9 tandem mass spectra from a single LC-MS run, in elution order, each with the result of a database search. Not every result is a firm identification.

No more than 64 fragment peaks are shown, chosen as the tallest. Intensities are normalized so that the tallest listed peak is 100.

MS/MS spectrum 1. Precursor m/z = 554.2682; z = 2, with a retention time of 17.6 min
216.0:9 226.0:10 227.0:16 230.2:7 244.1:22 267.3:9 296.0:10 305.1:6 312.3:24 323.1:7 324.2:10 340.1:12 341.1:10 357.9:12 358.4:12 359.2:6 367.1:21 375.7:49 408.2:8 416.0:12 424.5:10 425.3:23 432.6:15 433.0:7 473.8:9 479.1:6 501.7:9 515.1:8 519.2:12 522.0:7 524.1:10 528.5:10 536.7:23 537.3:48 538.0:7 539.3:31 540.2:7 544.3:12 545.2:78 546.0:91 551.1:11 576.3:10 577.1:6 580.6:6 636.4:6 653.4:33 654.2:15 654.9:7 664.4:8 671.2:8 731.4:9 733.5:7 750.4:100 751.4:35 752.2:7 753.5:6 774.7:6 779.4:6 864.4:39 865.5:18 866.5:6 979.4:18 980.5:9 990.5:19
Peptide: QDNPNNLHR (very strong, 99%)
Cleavages seen: 7 of 8
Measured neutral mass: 1106.522 Da
Cleavage: one end was not made by the enzyme
Order not shown by the fragments: H8-R9
Fragment assignments:
216.0 → a2
226.0 → b2-H2O
227.0 → b2-NH3
244.1 → b2
312.3 → y2
340.1 → b3-H2O
375.7 → y6++
425.3 → y3
539.3 → y4
540.2 → y4 isotope
545.2 → parent-H2O++
636.4 → y5-NH3
653.4 → y5
733.5 → y6-NH3
750.4 → y6
751.4 → y6 isotope
779.4 → b7-NH3
864.4 → y7
865.5 → y7 isotope
979.4 → y8
980.5 → y8 isotope

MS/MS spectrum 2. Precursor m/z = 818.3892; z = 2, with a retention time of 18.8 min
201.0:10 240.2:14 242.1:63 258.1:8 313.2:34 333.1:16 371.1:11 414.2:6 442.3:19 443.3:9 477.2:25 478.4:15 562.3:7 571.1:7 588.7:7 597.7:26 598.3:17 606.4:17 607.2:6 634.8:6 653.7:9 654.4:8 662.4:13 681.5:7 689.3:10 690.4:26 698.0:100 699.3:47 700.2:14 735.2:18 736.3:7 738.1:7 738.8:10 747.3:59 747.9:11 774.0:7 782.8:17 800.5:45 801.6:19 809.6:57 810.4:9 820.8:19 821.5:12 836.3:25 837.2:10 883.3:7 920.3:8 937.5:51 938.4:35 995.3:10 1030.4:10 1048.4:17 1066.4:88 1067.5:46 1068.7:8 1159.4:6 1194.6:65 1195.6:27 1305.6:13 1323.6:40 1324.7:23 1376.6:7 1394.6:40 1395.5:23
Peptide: AAVAEKETTEEGSGEK (very strong, 99%)
Cleavages seen: 12 of 15
Measured neutral mass: 1634.764 Da
Cleavage: one end was not made by the enzyme
Order not shown by the fragments: G12-S13, G14-K16
Fragment assignments:
242.1 → b3
258.1 → y2-H2O
313.2 → b4
333.1 → y3
414.2 → a5
442.3 → b5
477.2 → y5
588.7 → y11-H2O++
597.7 → y11++
606.4 → y6
607.2 → y6 isotope
662.4 → y12++
681.5 → b7-H2O
698.0 → y13++
699.3 → b7
700.2 → b7 isotope
735.2 → y7
736.3 → y7 isotope
747.3 → y14++
774.0 → y15-H2O++
782.8 → y15++
800.5 → b8
801.6 → b8 isotope
809.6 → parent-H2O++
836.3 → y8
837.2 → y8 isotope
883.3 → b9-H2O
920.3 → y9-NH3
937.5 → y9
938.4 → y9 isotope
1030.4 → b10
1048.4 → y10-H2O
1066.4 → y10
1067.5 → y10 isotope
1159.4 → b11
1194.6 → y11
1195.6 → y11 isotope
1305.6 → y12-H2O
1323.6 → y12
1324.7 → y12 isotope
1376.6 → y13-H2O
1394.6 → y13
1395.5 → y13 isotope

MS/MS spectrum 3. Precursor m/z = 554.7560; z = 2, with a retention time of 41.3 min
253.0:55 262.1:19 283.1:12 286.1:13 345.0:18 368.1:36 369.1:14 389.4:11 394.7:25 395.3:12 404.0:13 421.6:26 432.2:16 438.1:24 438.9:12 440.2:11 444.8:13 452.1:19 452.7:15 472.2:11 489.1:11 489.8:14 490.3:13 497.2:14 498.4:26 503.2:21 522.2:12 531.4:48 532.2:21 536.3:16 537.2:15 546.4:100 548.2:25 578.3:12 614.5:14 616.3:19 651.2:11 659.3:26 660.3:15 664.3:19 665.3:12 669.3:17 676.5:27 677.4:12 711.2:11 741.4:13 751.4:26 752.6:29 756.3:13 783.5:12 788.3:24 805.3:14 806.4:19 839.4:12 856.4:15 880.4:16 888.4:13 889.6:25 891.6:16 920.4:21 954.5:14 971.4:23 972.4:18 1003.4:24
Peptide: HDDYKFNGL (very strong, 99%)
Cleavages seen: 7 of 8
Measured neutral mass: 1107.497 Da
Cleavage: one end was not made by the enzyme
Order not shown by the fragments: G8-L9
Fragment assignments:
253.0 → b2
286.1 → y3-NH3
368.1 → b3
531.4 → b4
532.2 → b4 isotope
578.3 → y5
659.3 → b5
741.4 → y6
788.3 → b6-H2O
806.4 → b6
839.4 → y7-NH3
856.4 → y7
920.4 → b7
971.4 → y8
972.4 → y8 isotope

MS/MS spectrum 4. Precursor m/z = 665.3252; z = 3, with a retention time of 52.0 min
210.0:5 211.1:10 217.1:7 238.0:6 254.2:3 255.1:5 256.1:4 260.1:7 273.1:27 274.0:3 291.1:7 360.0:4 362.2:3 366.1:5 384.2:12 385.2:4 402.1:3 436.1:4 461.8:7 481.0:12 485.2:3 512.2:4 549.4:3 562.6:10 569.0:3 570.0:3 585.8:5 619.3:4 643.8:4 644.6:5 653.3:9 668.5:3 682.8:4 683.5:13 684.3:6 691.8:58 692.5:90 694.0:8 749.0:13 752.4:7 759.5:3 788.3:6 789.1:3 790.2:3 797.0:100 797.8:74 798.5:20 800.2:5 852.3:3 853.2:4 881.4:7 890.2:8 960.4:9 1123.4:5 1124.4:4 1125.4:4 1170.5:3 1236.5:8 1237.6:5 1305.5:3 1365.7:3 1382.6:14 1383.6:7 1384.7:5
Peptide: ESGQPLPFDRDGASNYLK (very strong, 99%)
Cleavages seen: 7 of 17
Measured neutral mass: 1992.954 Da
Cleavage: one end was not made by the enzyme
Order not shown by the fragments: E1-S2, G3-Q4, P5-L6, P7-F8, R10-D11, G12-Y16, L17-K18
Fragment assignments:
217.1 → b2
260.1 → y2
384.2 → b4-H2O
402.1 → b4
512.2 → y9++
570.0 → y10++
691.8 → y12++
752.4 → y7
797.0 → y14++
1382.6 → y12
1383.6 → y12 isotope

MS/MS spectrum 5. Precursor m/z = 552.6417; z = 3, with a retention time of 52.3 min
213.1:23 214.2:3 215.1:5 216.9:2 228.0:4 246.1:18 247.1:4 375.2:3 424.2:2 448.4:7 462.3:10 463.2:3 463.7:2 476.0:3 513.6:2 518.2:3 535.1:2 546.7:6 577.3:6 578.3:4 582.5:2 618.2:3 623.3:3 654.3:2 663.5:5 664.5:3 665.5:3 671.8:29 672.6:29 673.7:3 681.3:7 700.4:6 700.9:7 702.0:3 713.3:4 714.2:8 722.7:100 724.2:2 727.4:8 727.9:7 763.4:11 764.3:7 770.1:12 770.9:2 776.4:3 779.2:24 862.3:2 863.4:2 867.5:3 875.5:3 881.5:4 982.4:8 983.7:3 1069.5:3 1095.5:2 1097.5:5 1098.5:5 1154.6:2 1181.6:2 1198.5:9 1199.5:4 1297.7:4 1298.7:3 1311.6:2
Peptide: VLTPNRIVWDSEVK (very strong, 99%)
Cleavages seen: 10 of 13
Measured neutral mass: 1654.903 Da
Cleavage: one end was not made by the enzyme
Order not shown by the fragments: N5-R6, I7-V8, V13-K14
Fragment assignments:
213.1 → b2
246.1 → y2
375.2 → y3
462.3 → y4
463.2 → y4 isotope
577.3 → y5
623.3 → y10++
671.8 → y11++
681.3 → b6
722.7 → y12++
763.4 → y6
764.3 → y6 isotope
770.1 → y13-H2O++
779.2 → y13++
875.5 → b8-H2O

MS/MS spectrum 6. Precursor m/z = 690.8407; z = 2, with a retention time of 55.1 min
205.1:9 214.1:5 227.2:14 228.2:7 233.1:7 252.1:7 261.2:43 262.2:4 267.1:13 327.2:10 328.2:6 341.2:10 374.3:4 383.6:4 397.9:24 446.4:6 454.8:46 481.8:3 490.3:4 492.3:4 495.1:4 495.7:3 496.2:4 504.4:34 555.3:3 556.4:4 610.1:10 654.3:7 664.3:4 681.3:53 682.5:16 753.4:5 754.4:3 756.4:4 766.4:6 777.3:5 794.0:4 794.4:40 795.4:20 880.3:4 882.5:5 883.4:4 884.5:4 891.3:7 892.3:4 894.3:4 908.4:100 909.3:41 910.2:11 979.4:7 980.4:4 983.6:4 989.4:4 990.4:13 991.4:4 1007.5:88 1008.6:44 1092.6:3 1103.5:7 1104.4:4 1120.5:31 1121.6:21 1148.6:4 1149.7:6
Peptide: NHGGEDAINVIIE (very strong, 99%)
Cleavages seen: 8 of 12
Measured neutral mass: 1379.667 Da
Cleavage: one end was not made by the enzyme
Order not shown by the fragments: N1-H2, G3-E5, I12-E13
Fragment assignments:
252.1 → b2
261.2 → y2
341.2 → b7++
374.3 → y3
397.9 → b8++
454.8 → b9++
495.1 → b5
504.4 → b10++
610.1 → b6
664.3 → b7-NH3
681.3 → b7
753.4 → y7-H2O
766.4 → a8
777.3 → b8-NH3
794.4 → b8
795.4 → b8 isotope
891.3 → b9-NH3
892.3 → b9-NH3 isotope
908.4 → b9
909.3 → b9 isotope
979.4 → a10
989.4 → b10-H2O
990.4 → b10-NH3
991.4 → b10-NH3 isotope
1007.5 → b10
1008.6 → b10 isotope
1092.6 → a11
1103.5 → b11-NH3
1104.4 → b11-NH3 isotope
1120.5 → b11
1121.6 → b11 isotope

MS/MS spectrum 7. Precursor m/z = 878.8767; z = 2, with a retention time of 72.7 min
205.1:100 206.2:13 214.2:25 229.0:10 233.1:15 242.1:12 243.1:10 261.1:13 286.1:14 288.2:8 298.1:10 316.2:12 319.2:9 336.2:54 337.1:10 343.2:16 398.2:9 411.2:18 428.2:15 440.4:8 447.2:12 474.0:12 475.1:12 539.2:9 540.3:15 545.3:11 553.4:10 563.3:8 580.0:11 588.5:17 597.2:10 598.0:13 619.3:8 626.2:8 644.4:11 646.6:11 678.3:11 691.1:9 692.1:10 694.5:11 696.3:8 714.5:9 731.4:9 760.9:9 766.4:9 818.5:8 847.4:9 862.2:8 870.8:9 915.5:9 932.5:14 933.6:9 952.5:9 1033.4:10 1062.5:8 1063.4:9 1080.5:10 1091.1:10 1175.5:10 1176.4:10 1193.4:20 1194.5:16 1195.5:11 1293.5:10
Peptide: QIGEESSSGGFGGVEMW (very strong, 99%)
Cleavages seen: 10 of 16
Measured neutral mass: 1755.739 Da
Cleavage: one end was not made by the enzyme
Order not shown by the fragments: Q1-I2, G3-E4, E5-S6, V14-E15
Fragment assignments:
205.1 → y1
214.2 → a2
242.1 → b2
336.2 → y2
411.2 → b4-NH3
428.2 → b4
447.2 → y3-H2O
539.2 → b5-H2O
540.3 → b5-NH3
626.2 → b6-H2O
644.4 → b6
678.3 → y6
731.4 → b7
818.5 → b8
847.4 → a9
932.5 → b10
933.6 → b10 isotope
1062.5 → b11-NH3
1175.5 → b13-H2O
1176.4 → b13-NH3
1193.4 → b13
1194.5 → b13 isotope

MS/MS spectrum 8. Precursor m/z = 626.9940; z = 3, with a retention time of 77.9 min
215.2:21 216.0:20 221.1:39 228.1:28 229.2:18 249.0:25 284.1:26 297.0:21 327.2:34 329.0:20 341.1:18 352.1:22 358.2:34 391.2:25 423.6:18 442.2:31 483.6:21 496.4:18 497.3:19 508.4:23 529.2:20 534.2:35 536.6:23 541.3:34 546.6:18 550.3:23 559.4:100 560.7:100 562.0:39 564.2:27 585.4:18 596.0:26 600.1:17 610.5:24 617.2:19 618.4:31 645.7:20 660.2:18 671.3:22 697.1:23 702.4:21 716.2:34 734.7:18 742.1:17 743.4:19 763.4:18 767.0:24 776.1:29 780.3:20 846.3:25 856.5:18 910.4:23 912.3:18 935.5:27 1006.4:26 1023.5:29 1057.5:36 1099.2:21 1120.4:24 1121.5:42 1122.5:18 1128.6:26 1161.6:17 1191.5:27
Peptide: TLNIVFAPLM(ox)GFPADEK (very strong, 99%)
Cleavages seen: 10 of 16
Measured neutral mass: 1877.960 Da
Cleavage: one end was not made by the enzyme
Order not shown by the fragments: T1-L2, G11-A14, D15-K17
Fragment assignments:
215.2 → b2
391.2 → y3
442.2 → b4
541.3 → b5
560.7 → y10++
671.3 → b6-NH3
763.4 → y7
776.1 → y14++
856.5 → b8
910.4 → y8
1006.4 → y9-NH3
1023.5 → y9
1120.4 → y10
1191.5 → y11

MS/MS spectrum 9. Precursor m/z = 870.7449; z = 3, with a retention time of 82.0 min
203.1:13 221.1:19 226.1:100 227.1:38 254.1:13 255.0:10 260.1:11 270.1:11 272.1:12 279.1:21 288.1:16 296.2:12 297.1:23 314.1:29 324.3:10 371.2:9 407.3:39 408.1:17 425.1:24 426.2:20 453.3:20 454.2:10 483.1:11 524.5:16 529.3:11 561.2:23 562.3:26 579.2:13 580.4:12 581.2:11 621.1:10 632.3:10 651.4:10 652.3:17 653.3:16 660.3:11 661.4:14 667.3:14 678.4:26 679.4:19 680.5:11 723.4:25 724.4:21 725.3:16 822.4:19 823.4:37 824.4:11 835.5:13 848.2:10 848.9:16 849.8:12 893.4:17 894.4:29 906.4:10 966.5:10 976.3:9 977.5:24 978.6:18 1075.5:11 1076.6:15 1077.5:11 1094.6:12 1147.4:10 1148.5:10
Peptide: MASATSVIAWGSGEDGQLGLGTDEEK with an M+1 precursor (weak, 50%)
Measured neutral mass: 2609.213 Da (M+1 peak)
Fragment assignments:
203.1 → b2
272.1 → b3-H2O
621.1 → y5
660.3 → y6-H2O
678.4 → y6
848.2 → y8
966.5 → b20++
1075.5 → b11

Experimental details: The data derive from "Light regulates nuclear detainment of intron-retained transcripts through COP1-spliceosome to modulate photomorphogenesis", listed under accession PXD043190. Species sampled: Arabidopsis thaliana. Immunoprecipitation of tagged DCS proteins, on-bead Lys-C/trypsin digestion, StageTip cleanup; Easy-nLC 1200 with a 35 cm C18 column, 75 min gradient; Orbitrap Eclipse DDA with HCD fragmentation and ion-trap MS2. Experimental condition: genotype: DCS5 overexpression (YFP tag); treatment: immunoprecipitation bait DCS5 (YFP tag). The proteins underwent trypsin digestion. Peptides were fragmented with HCD. Fragment m/z values are accurate only to about 0.5.